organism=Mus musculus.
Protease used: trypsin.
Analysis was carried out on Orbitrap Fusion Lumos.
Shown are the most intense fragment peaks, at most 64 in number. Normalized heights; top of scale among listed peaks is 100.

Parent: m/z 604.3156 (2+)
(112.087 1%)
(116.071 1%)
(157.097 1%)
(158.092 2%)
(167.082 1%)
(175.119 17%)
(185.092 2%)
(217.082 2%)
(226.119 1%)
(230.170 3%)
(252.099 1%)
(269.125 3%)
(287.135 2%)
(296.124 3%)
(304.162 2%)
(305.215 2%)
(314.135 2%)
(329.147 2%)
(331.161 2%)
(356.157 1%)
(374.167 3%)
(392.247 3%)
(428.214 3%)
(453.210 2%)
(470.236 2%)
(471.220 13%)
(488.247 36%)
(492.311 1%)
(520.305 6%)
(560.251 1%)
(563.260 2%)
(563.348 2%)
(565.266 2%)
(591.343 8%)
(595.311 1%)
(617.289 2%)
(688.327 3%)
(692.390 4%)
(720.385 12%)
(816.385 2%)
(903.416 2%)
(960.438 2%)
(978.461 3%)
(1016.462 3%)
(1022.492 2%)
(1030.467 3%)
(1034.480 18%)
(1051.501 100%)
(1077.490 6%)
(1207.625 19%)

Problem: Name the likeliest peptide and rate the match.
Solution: (tmtpro)-SQAEPSER - 0.99

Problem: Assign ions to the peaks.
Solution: 488.247 y4; 1207.625 precursor; 175.119 y1; 471.220 y4-NH3; 720.385 b4; 591.343 b3; 520.305 b2; 692.390 a4; 392.247 b1; 688.327 y6; 374.167 y3-NH3; 296.124 internal-EPS-H2O; 158.092 y1-NH3; 287.135 y2-NH3; 314.135 internal-EPS; 470.236 y4-H2O; 816.385 y7; 329.147 internal-QAE; 304.162 y2; 563.348 a3; 617.289 y5; 305.215 cleaved tag; 492.311 a2; 112.087 Imm-R-NH3; 595.311 precursor-H2O++